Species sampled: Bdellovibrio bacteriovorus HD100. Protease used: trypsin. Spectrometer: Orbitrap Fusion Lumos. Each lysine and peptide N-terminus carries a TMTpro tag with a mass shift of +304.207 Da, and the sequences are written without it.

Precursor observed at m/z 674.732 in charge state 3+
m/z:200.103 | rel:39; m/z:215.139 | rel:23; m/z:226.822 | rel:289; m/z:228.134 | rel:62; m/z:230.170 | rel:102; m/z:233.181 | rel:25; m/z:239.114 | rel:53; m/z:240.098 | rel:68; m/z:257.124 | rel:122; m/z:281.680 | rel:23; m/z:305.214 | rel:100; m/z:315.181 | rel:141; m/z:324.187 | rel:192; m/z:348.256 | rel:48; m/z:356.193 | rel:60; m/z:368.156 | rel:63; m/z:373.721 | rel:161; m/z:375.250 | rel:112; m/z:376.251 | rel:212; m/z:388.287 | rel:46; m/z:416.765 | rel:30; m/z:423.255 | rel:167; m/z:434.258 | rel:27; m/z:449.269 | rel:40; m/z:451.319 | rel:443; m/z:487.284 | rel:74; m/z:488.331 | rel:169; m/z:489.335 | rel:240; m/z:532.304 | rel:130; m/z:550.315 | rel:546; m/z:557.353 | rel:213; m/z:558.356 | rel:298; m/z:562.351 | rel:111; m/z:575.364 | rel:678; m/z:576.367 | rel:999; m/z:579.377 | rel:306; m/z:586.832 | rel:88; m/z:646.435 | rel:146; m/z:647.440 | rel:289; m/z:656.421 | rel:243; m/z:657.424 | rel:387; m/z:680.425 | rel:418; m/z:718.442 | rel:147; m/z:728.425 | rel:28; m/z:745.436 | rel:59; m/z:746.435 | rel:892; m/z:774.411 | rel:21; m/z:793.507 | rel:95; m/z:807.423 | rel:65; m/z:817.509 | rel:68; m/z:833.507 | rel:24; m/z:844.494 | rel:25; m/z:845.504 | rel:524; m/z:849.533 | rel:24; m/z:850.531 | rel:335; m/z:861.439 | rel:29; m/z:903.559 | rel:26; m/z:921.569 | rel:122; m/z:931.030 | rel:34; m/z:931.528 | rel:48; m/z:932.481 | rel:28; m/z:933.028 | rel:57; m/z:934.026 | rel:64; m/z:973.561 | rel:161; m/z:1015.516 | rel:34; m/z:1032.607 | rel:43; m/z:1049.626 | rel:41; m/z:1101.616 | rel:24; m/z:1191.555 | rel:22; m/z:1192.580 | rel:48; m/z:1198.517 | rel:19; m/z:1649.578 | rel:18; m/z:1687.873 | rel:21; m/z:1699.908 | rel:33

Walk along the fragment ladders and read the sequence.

Precursor m/z 674.732 at 3+ works out to 2021.174 Da neutral mass.

y-ion ladder, read starting at the C-terminus, from H2O plus a proton (19.018):
y1 451.319: +432.301 = K(+304.21)
y2 579.377: +128.058 = Q
y3 680.425: +101.048 = T
y4 793.507: +113.082 = L/I
y5 850.531: +57.024 = G
y6 921.569: +71.038 = A
y7 1049.626: +128.057 = Q
Delta (MH+ - last y): 972.56 = an unread stretch

b series, N-terminal end first, starting from the mass of a proton (1.007):
b2 449.269: +448.262 = possibly G + S, after taking off the terminal +304.21
b3 550.315: +101.046 = T
b5 746.435: +196.120 = possibly P + V
b6 845.504: +99.069 = V
b7 973.561: +128.057 = Q
b8 1101.616: +128.055 = Q

Sequence with mass gaps: (448.262 Da)T(196.120 Da)VQQAGLTQK. Any L could be I.

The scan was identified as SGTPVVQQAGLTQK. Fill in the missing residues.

- (+304.21)-SG: calculated 448.261, observed 448.262
- PV: calculated 196.121, observed 196.120
Calculated mass 2021.177 Da; observed 2021.174 Da.

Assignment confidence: 0.99
Annotation: 451.319 (y1); 579.377 (y2); 680.425 (y3); 793.507 (y4); 850.531 (y5); 921.569 (y6); 1049.626 (y7); 449.269 (b2); 550.315 (b3); 746.435 (b5); 845.504 (b6); 973.561 (b7); 1101.616 (b8); 562.351 (y2-NH3); 281.680 (y2-NH3++); 833.507 (y5-NH3); 416.765 (y5-H2O++); 903.559 (y6-H2O); 1032.607 (y7-NH3); 532.304 (b3-H2O); 728.425 (b5-H2O); 718.442 (a5); 817.509 (a6); 257.124 (internal-QAG); 356.193 (internal-VQQ); 305.214 (whole tag)
Further peaks fit a co-eluting peptide: EMLEHM(+15.99)ASTLAQGER/3 at m/z 675.00, with 774.411 (y7); 807.423 (b4); 861.439 (y8); 932.481 (y9)